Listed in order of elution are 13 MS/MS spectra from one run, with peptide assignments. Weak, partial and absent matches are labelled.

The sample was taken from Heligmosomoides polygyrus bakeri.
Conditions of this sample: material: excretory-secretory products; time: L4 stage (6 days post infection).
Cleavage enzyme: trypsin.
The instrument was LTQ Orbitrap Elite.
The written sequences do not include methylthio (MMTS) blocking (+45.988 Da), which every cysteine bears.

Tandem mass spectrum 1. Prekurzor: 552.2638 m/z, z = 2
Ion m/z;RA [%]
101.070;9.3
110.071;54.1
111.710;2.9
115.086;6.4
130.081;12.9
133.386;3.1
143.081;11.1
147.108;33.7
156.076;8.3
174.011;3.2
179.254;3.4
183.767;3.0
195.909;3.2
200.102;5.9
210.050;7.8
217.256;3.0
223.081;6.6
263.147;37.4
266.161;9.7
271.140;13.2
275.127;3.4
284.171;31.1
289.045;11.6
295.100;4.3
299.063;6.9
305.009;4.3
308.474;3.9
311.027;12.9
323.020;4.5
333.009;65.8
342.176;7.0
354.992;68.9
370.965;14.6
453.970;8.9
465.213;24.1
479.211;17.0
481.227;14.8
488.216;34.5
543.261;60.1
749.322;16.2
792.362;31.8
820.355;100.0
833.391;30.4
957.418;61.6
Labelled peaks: 101.070 [immonium Q], 110.071 [immonium H], 115.086 [a2], 143.081 [b2], 200.102 [internal AQ], 266.161 [y2-H2O], 271.140 [b3], 284.171 [y2], 342.176 [b4], 479.211 [b10++], 481.227 [y9++], 543.261 [prec-H2O++], 749.322 [b8], 792.362 [a9], 820.355 [b9], 833.391 [y8], 957.418 [b10]
Likeliest peptide: AAQAQGEAAHK + a sodium ion in place of a proton (+21.982 Da) (site open)
Est. probability: 90%
Source protein: DUF148 domain-containing protein (HPBE_LOCUS24191, A0A183GNC2)
Location: 80-90
Observed mass: 1102.513 Da

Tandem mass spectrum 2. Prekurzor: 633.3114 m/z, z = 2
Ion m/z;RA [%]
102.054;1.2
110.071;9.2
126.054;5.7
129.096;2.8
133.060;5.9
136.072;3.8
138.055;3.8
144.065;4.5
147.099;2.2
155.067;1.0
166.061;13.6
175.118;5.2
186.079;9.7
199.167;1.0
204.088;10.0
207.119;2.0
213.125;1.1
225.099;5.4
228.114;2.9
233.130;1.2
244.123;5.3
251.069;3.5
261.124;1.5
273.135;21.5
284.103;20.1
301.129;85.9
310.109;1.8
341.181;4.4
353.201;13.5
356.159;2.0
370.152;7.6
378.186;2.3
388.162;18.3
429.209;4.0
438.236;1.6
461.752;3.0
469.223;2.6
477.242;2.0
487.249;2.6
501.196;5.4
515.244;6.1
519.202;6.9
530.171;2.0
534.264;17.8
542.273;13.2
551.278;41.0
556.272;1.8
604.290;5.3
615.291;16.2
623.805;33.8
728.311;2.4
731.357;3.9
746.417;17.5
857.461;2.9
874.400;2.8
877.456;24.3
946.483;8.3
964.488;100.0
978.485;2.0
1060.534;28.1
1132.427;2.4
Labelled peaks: 110.071 [immonium H], 175.118 [y1], 225.099 [internal HS], 273.135 [a2], 301.129 [b2], 370.152 [b3-H2O], 388.162 [b3], 469.223 [internal HSMI], 477.242 [y4], 501.196 [b4-H2O], 519.202 [b4], 534.264 [y5], 542.273 [y10-H2O++], 551.278 [y10++], 623.805 [prec-H2O++], 731.357 [b6], 746.417 [y7], 877.456 [y8], 946.483 [y9-H2O], 964.488 [y9]
Likeliest peptide: YHSMIVGSSQR picked at isotope +1
Est. probability: 99%
PTMs: none
Elemental formula: C53H85N17O17S
Theoretical neutral mass: 1263.6030 Da
Matched intensity: 67%
Source protein: Rab3 GTPase-activating protein catalytic subunit (HPBE_LOCUS22078, A0A183GHN0)
Location: 262-272
Observed mass: 1264.608 Da (M+1 peak)

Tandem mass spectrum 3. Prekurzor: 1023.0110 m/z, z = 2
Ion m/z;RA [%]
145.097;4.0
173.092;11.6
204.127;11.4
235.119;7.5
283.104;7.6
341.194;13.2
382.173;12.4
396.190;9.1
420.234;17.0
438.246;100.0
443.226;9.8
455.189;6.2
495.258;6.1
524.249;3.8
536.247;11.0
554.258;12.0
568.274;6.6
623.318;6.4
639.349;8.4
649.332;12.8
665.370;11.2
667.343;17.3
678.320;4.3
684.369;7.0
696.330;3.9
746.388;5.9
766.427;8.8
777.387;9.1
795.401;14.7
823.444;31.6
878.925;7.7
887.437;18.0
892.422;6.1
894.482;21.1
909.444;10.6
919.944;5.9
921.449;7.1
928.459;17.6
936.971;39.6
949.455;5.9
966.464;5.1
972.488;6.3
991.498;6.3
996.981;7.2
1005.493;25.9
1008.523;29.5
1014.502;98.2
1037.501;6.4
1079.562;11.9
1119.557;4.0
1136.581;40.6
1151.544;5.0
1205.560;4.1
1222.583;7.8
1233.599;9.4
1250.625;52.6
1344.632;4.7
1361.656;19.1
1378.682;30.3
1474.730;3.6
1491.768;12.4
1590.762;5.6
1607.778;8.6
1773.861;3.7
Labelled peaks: 145.097 [a2], 173.092 [b2], 235.119 [internal PH], 283.104 [internal NGQ[Ammonia-loss]], 341.194 [y3], 382.173 [internal VNGQ[Ammonia-loss]], 396.190 [internal NGQ[Ammonia-loss]L], 420.234 [y4-H2O], 438.246 [y4], 443.226 [b5], 536.247 [b6-H2O], 554.258 [b6], 639.349 [a7], 649.332 [b7-H2O], 665.370 [y6], 667.343 [b7], 746.388 [y15++], 766.427 [y7], 777.387 [b8-H2O], 795.401 [b8], 823.444 [y8], 878.925 [y18-NH3++], 887.437 [y18++], 892.422 [b9-NH3], 894.482 [y9], 909.444 [b9], 921.449 [b19++], 928.459 [y19-NH3++], 936.971 [y19++], 966.464 [b10], 972.488 [y20++], 991.498 [y10-NH3], 1008.523 [y10], 1014.502 [prec-NH3++], 1037.501 [b11], 1079.562 [y11], 1119.557 [y12-NH3], 1136.581 [y12], 1151.544 [b12], 1205.560 [b13-NH3], 1222.583 [b13], 1233.599 [y13-NH3], 1250.625 [y13], 1361.656 [y14-NH3], 1378.682 [y14], 1474.730 [y15-NH3], 1491.768 [y15], 1590.762 [b17-NH3], 1607.778 [b17], 1773.861 [y18]
Likeliest peptide: TAVNGQ[Ammonia-loss]LQNGANAGTNLPHGK
Est. probability: 70%
Other possibilities: TAVN[Ammonia-loss]GQLQNGANAGTNLPHGK - 5%
Observed mass: 2044.007 Da

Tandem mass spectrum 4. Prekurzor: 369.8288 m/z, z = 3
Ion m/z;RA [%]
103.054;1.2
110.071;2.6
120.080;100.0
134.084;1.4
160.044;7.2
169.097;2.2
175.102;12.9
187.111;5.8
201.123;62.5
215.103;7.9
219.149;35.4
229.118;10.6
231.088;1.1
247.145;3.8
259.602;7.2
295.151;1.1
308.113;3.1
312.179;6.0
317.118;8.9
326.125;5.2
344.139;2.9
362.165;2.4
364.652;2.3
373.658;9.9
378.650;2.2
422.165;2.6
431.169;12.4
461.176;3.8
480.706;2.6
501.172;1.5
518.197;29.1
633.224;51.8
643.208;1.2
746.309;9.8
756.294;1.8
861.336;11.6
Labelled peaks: 110.071 [immonium H], 120.080 [immonium F], 201.123 [internal DL-CO], 215.103 [internal VD], 219.149 [a2], 229.118 [internal DL], 247.145 [b2], 259.602 [y4++], 295.151 [y2-NH3], 308.113 [y5-H2O++], 312.179 [y2], 317.118 [y5++], 364.652 [y6-H2O++], 373.658 [y6++], 422.165 [y7-H2O++], 431.169 [y7++], 461.176 [y3], 480.706 [y8++], 501.172 [y4-NH3], 518.197 [y4], 633.224 [y5], 746.309 [y6], 861.336 [y7]
Likeliest peptide: FVDLDGCHR
Est. probability: 99%
PTMs: only the fixed ones
Elemental formula: C46H70N14O14S2
Theoretical neutral mass: 1106.4637 Da
Matched intensity: 89%
Source protein: Nuclear disruption protein (HPBE_LOCUS1603, A0A183F610)
Location: 6-14
Observed mass: 1106.465 Da

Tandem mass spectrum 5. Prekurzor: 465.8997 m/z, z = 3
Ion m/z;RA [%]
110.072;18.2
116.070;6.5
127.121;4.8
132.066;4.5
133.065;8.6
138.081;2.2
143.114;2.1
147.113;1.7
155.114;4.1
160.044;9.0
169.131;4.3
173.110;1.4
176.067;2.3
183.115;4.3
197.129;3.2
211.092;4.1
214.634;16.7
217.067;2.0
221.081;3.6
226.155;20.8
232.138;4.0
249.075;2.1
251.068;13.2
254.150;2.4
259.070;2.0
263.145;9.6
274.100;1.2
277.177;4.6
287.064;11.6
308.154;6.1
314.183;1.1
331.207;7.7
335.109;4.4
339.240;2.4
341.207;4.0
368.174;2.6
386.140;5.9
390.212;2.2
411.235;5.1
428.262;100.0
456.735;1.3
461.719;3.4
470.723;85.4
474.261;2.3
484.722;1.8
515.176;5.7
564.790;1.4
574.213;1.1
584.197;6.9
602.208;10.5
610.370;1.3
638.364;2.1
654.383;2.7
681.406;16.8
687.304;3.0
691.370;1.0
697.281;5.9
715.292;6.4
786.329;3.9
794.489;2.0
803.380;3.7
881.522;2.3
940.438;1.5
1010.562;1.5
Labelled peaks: 110.072 [immonium H], 183.115 [internal T[Dehydrated]V], 197.129 [internal VP], 214.634 [y4++], 232.138 [y2], 249.075 [internal CV], 254.150 [internal AT[Dehydrated]V], 259.070 [a2], 287.064 [b2], 314.183 [y3-NH3], 331.207 [y3], 341.207 [y7++], 411.235 [y4-NH3], 428.262 [y4], 484.722 [b9++], 515.176 [b4], 574.213 [a5], 584.197 [b5-H2O], 602.208 [b5], 610.370 [y6], 681.406 [y7], 697.281 [b6-H2O], 715.292 [b6], 786.329 [b7], 794.489 [y8], 881.522 [y9], 1010.562 [y10]
Likeliest peptide: HCVESLAT[Dehydrated]VPVGR
Est. probability: 90%
PTMs: dehydration on T8
Elemental formula: C59H98N18O17S2
Theoretical neutral mass: 1394.6799 Da
Matched intensity: 51%
Source protein: GLOBIN domain-containing protein (HPBE_LOCUS208, A0A183F277)
Location: 7-19
Observed mass: 1394.677 Da

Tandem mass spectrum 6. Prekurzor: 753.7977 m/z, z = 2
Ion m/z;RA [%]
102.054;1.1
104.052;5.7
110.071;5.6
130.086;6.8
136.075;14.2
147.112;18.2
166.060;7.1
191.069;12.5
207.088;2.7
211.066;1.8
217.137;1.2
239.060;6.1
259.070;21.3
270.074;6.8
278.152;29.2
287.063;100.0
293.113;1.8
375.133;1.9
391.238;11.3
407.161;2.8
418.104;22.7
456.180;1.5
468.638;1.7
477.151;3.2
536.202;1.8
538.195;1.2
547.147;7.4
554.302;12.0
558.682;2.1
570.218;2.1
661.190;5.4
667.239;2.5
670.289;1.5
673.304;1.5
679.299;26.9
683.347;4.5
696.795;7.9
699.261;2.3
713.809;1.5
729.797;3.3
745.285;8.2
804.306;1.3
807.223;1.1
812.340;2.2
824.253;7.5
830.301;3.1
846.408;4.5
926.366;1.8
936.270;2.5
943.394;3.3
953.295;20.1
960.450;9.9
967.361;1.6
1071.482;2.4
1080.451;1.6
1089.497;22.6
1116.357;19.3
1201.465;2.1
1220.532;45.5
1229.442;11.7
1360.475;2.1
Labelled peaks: 102.054 [immonium E], 104.052 [immonium M], 110.071 [immonium H], 130.086 [y1-NH3], 136.075 [immonium Y], 147.112 [y1], 259.070 [a2], 278.152 [y2], 287.063 [b2], 293.113 [internal YE], 375.133 [internal MEN], 391.238 [y3], 418.104 [b3], 456.180 [internal YEY], 468.638 [b7-NH3++], 477.151 [b7++], 536.202 [internal ENYE], 538.195 [internal MENY], 547.147 [b4], 554.302 [y4], 558.682 [b8++], 570.218 [internal NYEY], 661.190 [b5], 670.289 [y10-H2O++], 679.299 [y10++], 683.347 [y5], 745.285 [prec-NH3++], 807.223 [b6-NH3], 824.253 [b6], 846.408 [y6], 936.270 [b7-NH3], 953.295 [b7], 960.450 [y7], 1071.482 [y8-H2O], 1089.497 [y8], 1116.357 [b8], 1220.532 [y9], 1229.442 [b9], 1360.475 [b10]
Likeliest peptide: CHMENYEYLMK
Est. probability: 99%
PTMs: only the fixed ones
Elemental formula: C64H95N15O19S4
Theoretical neutral mass: 1505.5811 Da
Matched intensity: 86%
Source protein: ShKT domain-containing protein (HPBE_LOCUS3711, A0A183FC18)
Location: 42-52
Observed mass: 1505.581 Da

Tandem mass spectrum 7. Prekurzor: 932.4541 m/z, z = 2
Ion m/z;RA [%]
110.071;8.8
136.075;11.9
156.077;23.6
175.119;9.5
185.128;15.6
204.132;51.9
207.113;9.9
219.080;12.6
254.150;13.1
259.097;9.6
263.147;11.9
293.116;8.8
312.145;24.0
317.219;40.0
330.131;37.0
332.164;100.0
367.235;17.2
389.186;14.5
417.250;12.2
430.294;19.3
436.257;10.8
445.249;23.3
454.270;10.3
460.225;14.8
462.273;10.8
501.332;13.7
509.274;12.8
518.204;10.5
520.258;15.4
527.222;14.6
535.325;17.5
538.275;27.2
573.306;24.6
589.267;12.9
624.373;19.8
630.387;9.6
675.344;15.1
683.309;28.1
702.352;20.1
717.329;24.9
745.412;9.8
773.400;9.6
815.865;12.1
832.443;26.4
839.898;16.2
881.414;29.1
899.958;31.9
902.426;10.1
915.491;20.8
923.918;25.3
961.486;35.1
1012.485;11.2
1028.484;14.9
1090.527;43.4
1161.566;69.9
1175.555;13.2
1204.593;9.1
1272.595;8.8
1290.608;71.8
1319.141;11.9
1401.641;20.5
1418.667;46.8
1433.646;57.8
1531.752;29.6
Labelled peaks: 185.128 [b2], 204.132 [y2], 219.080 [internal AM[Oxidation]], 317.219 [y3], 330.131 [internal EAE], 332.164 [b3], 389.186 [internal M[Oxidation]LQ], 417.250 [a4], 445.249 [b4], 460.225 [internal AM[Oxidation]LQ], 573.306 [b5], 630.387 [y6], 702.352 [b6], 745.412 [y7], 832.443 [y8], 839.898 [y15++], 899.958 [prec-CH4SO++], 902.426 [b8], 961.486 [y9], 1090.527 [y10], 1161.566 [y11], 1272.595 [y12-H2O], 1290.608 [y12], 1401.641 [y13-NH3], 1418.667 [y13], 1531.752 [y14]
Likeliest peptide: IAM[Oxidation]LQEAEESDEALLGK picked at isotope +1
Est. probability: 99%
PTMs: oxidation on M3
Elemental formula: C78H131N19O31S
Theoretical neutral mass: 1861.8979 Da
Matched intensity: 56%
Observed mass: 1862.894 Da (M+1 peak)

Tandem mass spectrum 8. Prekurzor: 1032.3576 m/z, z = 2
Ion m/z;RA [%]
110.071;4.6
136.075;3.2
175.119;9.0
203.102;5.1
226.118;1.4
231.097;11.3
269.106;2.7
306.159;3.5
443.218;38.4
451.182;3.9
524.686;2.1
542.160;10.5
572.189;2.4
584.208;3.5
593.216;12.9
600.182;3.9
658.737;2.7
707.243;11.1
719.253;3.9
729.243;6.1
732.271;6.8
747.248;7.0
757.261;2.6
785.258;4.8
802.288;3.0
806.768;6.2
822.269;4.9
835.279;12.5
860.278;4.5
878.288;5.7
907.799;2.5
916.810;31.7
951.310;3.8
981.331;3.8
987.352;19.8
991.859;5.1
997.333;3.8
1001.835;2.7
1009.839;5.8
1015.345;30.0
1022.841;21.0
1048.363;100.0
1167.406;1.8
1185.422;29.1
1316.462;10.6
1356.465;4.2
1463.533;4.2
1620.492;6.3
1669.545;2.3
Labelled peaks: 110.071 [immonium H], 136.075 [immonium Y], 175.119 [y1], 203.102 [a2], 231.097 [b2], 269.106 [internal MH], 306.159 [y2], 443.218 [y3], 451.182 [b4], 524.686 [y8++], 584.208 [y9-H2O++], 593.216 [y9++], 600.182 [b5], 658.737 [y10++], 707.243 [y5], 719.253 [a6], 729.243 [b6-H2O], 732.271 [y11++], 747.248 [b6], 806.768 [y12++], 822.269 [y6], 835.279 [y13++], 860.278 [b7-H2O], 878.288 [b7], 907.799 [y14-H2O++], 916.810 [y14++], 951.310 [y7], 981.331 [y15++], 987.352 [a8], 997.333 [b8-H2O], 1015.345 [b8], 1022.841 [prec-H2O++], 1048.363 [y8], 1167.406 [y9-H2O], 1185.422 [y9], 1316.462 [y10], 1356.465 [b11], 1463.533 [y11], 1620.492 [b13], 1669.545 [y13]
Likeliest peptide: TEYGCFMHPEDCDHMR picked at isotope +1
Est. probability: 99%
PTMs: only the fixed ones
Elemental formula: C83H119N23O27S6
Theoretical neutral mass: 2061.6970 Da
Matched intensity: 92%
Source protein: Reticulocalbin-3 (HPBE_LOCUS7240, A0A183FJM4)
Location: 124-139
Observed mass: 2062.701 Da (M+1 peak)

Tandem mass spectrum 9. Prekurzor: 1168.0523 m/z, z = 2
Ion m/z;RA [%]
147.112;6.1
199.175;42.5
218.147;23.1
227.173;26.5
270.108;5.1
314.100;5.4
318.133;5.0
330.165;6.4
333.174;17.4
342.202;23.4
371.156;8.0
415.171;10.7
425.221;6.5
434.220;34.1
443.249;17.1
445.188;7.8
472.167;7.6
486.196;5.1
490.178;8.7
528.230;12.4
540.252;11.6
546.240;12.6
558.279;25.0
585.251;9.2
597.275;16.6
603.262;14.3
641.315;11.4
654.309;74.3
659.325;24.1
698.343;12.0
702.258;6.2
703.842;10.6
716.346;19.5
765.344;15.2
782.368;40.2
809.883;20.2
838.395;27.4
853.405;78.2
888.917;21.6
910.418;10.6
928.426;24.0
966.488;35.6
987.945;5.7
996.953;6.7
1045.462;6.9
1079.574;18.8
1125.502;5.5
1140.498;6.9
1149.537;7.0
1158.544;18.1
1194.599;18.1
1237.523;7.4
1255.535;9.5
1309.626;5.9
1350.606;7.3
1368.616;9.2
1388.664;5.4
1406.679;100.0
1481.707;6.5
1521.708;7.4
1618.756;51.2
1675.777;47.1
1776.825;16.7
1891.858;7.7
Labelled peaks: 147.112 [y1], 218.147 [y2], 227.173 [b2], 270.108 [internal GPD], 330.165 [internal IDT], 333.174 [y3], 342.202 [b3], 371.156 [internal DTGP], 434.220 [y4], 443.249 [b4], 558.279 [b5], 641.315 [b6-H2O], 654.309 [y6], 659.325 [b6], 703.842 [y13++], 716.346 [b7], 765.344 [y7-NH3], 782.368 [y7], 809.883 [y15++], 838.395 [y16++], 853.405 [y8], 888.917 [y17++], 910.418 [b9-H2O], 928.426 [b9], 966.488 [y9], 987.945 [y19-H2O++], 996.953 [y19++], 1045.462 [y20-H2O++], 1079.574 [y10], 1140.498 [b11], 1158.544 [prec-H2O++], 1194.599 [y11], 1237.523 [b12-H2O], 1255.535 [b12], 1309.626 [y12], 1350.606 [b13-H2O], 1368.616 [b13], 1388.664 [y13-H2O], 1406.679 [y13], 1481.707 [b14], 1521.708 [y14], 1618.756 [y15], 1675.777 [y16], 1776.825 [y17], 1891.858 [y18]
Likeliest peptide: LIDTDTGPDPDDLLAQGYTDAK picked at isotope +1
Est. probability: 99%
PTMs: none
Elemental formula: C100H156N24O40
Theoretical neutral mass: 2333.0911 Da
Matched intensity: 82%
Source protein: Transthyretin-like family protein (HPBE_LOCUS16577, A0A183G4U9)
Location: 42-63
Observed mass: 2334.090 Da (M+1 peak)

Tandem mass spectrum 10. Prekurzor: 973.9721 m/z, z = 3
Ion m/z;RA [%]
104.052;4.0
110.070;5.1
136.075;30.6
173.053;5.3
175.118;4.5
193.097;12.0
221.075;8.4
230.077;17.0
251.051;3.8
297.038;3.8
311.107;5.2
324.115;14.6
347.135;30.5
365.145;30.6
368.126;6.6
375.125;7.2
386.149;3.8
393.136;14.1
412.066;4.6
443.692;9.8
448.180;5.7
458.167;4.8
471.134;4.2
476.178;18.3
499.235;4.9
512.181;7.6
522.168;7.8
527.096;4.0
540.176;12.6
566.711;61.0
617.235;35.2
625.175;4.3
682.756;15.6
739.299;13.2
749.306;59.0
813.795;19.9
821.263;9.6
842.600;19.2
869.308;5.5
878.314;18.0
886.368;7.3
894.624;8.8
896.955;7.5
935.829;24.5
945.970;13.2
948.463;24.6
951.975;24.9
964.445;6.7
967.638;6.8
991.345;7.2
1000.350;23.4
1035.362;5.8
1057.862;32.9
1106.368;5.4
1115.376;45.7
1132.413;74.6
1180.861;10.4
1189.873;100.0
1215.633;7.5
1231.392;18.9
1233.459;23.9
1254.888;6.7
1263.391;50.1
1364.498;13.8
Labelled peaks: 104.052 [immonium M], 110.070 [immonium H], 136.075 [immonium Y], 173.053 [b2], 175.118 [y1], 230.077 [b3], 297.038 [internal M[Oxidation]C], 311.107 [internal YM[Oxidation]], 324.115 [y2], 365.145 [a4], 368.126 [internal GYM[Oxidation]], 375.125 [b4-H2O], 393.136 [b4], 412.066 [internal M[Oxidation]CD], 476.178 [b5-CH4SO], 512.181 [a5], 522.168 [b5-H2O], 527.096 [internal M[Oxidation]CDD], 540.176 [b5], 566.711 [y9++], 617.235 [y10++], 625.175 [b6-CH4SO], 682.756 [y11++], 739.299 [y12++], 749.306 [y6], 813.795 [y13++], 869.308 [y14-H2O++], 878.314 [y14++], 886.368 [y7], 896.955 [y21+++], 935.829 [y15++], 951.975 [prec-CH4SO+++], 967.638 [prec-NH3+++], 991.345 [y16-H2O++], 1000.350 [y16++], 1035.362 [y8], 1057.862 [y17++], 1106.368 [y18-H2O++], 1115.376 [y18++], 1132.413 [y9], 1180.861 [y19-H2O++], 1189.873 [y19++], 1231.392 [y20-CH4SO++], 1233.459 [y10], 1254.888 [y20-NH3++], 1263.391 [y20++], 1364.498 [y11]
Likeliest peptide: GDGYM[Oxidation]CDDEDECLMTPCHPQAECR picked at isotope +2
Est. probability: 90%
PTMs: oxidation on M5
Elemental formula: C110H168N30O43S10
Theoretical neutral mass: 2916.9089 Da
Matched intensity: 84%
Source protein: EGF-like domain-containing protein (HPBE_LOCUS13416, A0A183FXV5)
Location: 183-206
Observed mass: 2918.894 Da (M+2 peak)

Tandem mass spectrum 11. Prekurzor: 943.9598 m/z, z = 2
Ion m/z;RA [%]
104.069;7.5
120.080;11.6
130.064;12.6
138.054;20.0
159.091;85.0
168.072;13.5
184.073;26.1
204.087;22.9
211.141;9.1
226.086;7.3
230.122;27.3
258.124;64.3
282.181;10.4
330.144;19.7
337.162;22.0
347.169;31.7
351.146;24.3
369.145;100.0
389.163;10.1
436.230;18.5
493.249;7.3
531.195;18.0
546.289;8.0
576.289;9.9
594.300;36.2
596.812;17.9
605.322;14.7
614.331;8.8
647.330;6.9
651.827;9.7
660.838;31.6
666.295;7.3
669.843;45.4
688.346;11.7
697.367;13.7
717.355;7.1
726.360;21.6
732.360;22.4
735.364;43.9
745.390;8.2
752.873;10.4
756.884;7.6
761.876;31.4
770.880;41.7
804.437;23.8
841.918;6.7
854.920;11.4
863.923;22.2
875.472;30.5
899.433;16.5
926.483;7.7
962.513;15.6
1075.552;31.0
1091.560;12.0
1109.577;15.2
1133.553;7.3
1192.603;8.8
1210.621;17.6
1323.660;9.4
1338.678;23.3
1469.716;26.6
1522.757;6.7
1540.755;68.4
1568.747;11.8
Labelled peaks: 120.080 [immonium F], 159.091 [immonium W], 258.124 [internal AW], 282.181 [internal PIA], 337.162 [b3], 347.169 [y3], 389.163 [internal MAW], 436.230 [b4], 493.249 [b5], 546.289 [b11-H2O++], 576.289 [b6-H2O], 594.300 [b6], 596.812 [b12-H2O++], 660.838 [b13-H2O++], 669.843 [b13++], 726.360 [b14-H2O++], 735.364 [b14++], 761.876 [b15-H2O++], 770.880 [b15++], 804.437 [b8], 854.920 [b16-H2O++], 863.923 [b16++], 875.472 [b9], 899.433 [b17++], 962.513 [b10], 1091.560 [b11-H2O], 1109.577 [b11], 1192.603 [b12-H2O], 1210.621 [b12], 1338.678 [b13], 1469.716 [b14], 1522.757 [b15-H2O], 1540.755 [b15]
Likeliest peptide: AQHVGTPIASFTQMAWAA
Est. probability: 99%
PTMs: none
Elemental formula: C85H127N23O24S
Theoretical neutral mass: 1885.9145 Da
Matched intensity: 62%
Observed mass: 1885.905 Da

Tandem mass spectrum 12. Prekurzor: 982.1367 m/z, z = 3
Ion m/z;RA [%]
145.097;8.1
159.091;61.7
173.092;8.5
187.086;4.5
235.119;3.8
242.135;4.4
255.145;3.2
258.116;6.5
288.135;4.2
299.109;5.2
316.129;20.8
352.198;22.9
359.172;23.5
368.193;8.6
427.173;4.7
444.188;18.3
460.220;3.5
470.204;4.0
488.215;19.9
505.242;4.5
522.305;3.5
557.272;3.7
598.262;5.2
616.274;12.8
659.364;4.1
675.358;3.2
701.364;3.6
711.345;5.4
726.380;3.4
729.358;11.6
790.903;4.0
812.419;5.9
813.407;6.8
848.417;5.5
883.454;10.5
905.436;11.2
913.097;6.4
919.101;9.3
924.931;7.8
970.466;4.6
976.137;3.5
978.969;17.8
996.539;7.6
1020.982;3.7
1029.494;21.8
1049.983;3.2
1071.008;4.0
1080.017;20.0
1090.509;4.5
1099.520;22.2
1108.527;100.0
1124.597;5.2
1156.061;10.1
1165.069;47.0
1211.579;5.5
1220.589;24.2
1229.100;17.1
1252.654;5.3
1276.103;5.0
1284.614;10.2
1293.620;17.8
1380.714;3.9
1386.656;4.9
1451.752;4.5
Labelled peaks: 145.097 [a2], 159.091 [immonium W], 173.092 [b2], 235.119 [internal PH], 255.145 [y2], 288.135 [internal WE-CO], 316.129 [internal WE], 352.198 [y3], 359.172 [b3], 444.188 [internal WEQ], 460.220 [a4], 470.204 [b4-H2O], 488.215 [b4], 522.305 [y5], 557.272 [internal WEQL], 598.262 [b5-H2O], 616.274 [b5], 659.364 [y6], 701.364 [a6], 711.345 [b6-H2O], 726.380 [y13++], 729.358 [b6], 790.903 [y14++], 812.419 [y7], 848.417 [y15++], 883.454 [y8], 905.436 [y16++], 970.466 [b9-H2O], 976.137 [prec-H2O+++], 978.969 [y17++], 996.539 [y9], 1020.982 [y18-NH3++], 1029.494 [y18++], 1071.008 [y19-H2O++], 1080.017 [y19++], 1099.520 [y20-H2O++], 1108.527 [y20++], 1124.597 [y10], 1156.061 [y21-H2O++], 1165.069 [y21++], 1220.589 [y22-NH3++], 1229.100 [y22++], 1252.654 [y11], 1284.614 [y23-H2O++], 1293.620 [y23++], 1380.714 [y12], 1386.656 [y24++], 1451.752 [y13]
Likeliest peptide: TAWEQLGTTFNDEAQQQLAH[Oxidation]HGLPHV
Est. probability: 45%
Other possibilities: TAWEQLGTTFNDEAQQQLAHH[Oxidation]GLPHV - 25%
Observed mass: 2943.388 Da

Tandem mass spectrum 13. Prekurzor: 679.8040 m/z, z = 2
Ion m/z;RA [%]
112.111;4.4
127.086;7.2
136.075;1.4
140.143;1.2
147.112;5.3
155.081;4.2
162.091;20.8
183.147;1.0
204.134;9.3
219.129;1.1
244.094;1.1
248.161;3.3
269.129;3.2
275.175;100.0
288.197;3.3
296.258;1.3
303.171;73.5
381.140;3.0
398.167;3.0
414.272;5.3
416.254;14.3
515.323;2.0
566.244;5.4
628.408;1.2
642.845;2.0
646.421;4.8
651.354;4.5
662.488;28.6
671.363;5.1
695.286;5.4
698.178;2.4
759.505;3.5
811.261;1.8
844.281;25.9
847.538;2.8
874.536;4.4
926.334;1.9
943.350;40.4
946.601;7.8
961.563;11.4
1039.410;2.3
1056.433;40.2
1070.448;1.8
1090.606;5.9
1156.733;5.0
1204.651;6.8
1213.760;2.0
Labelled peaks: 112.111 [a1], 136.075 [immonium Y], 147.112 [y1], 275.175 [a2], 303.171 [b2], 416.254 [b3], 515.323 [b4], 566.244 [y5], 695.286 [y6], 844.281 [y7], 943.350 [y8], 1039.410 [y9-NH3], 1056.433 [y9]
Likeliest peptide: [Delta:H(2)C(2)]-LYIVCECNGVK
Est. probability: 75%
Observed mass: 1357.593 Da